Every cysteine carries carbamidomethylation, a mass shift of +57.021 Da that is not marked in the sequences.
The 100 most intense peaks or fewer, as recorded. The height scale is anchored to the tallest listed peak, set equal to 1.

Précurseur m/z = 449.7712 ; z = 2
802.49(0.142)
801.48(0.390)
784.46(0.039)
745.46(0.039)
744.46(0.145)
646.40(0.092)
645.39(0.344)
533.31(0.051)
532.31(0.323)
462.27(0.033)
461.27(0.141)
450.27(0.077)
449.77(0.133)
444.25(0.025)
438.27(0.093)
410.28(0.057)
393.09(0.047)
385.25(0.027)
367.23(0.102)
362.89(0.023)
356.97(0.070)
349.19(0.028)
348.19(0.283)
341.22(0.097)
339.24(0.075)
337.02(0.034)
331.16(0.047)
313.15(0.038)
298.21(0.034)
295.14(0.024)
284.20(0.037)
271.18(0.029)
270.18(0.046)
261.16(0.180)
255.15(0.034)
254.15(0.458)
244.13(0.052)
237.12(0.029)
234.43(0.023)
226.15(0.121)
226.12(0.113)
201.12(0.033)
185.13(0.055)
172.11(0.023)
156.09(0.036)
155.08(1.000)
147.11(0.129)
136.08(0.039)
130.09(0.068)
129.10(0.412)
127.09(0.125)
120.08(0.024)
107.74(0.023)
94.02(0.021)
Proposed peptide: PGVLALSNK (confidence 99%)
PTMs: none; Chemical formula: C40H71N11O12; Monoisotopic mass: 897.5284 Da; Error: -0.6 ppm; Share of listed intensity explained: 86%; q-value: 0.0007; Measured neutral mass: 897.528 Da; Residues the ladder does not order: none
Peak annotations: 147.11 = y_1 | 261.16 = y_2 | 348.19 = y_3 | 461.27 = y_4 | 532.31 = y_5 | 645.39 = y_6 | 744.46 = y_7 | 801.48 = y_8 | 155.08 = b_2 | 254.15 = b_3 | 367.23 = b_4 | 438.27 = b_5 | 129.10 = y_1-H2O | 130.09 = y_1-NH3 | 244.13 = y_2-NH3 | 331.16 = y_3-NH3 | 127.09 = a_2 | 226.15 = a_3 | 339.24 = a_4 | 449.77 = parent++ | 185.13 = internal LA | 201.12 = internal LS | 270.18 = internal GVL | 284.20 = internal VLA | 341.22 = internal GVLA | 156.09 = b_2 M+1 | 255.15 = b_3 M+1 | 349.19 = y_3 M+1 | 450.27 = parent++ M+1 | 462.27 = y_4 M+1 | 533.31 = y_5 M+1 | 745.46 = y_7 M+1 | 802.49 = y_8 M+1

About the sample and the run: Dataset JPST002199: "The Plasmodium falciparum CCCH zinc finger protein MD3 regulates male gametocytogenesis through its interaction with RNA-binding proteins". Experimental condition: organism: Plasmodium falciparum. Digestion: trypsin. These are HCD spectra.